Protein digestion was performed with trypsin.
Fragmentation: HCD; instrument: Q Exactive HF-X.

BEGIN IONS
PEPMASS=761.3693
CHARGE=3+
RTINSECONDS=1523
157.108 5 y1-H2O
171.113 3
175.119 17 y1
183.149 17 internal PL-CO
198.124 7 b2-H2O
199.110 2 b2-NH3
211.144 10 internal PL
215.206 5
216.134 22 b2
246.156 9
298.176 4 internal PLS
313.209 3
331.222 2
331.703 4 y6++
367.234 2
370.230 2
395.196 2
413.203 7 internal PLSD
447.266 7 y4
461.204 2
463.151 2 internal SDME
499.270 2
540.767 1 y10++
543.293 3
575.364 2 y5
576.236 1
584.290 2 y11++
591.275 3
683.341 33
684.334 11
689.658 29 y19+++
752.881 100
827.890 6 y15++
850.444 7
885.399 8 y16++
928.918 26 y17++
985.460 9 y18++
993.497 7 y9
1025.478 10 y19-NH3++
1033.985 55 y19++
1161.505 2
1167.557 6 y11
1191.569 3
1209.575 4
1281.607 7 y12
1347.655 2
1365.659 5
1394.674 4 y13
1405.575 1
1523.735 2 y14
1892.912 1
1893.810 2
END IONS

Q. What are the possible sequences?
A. SKPLSDMELNSSSEDSKGSKR 99%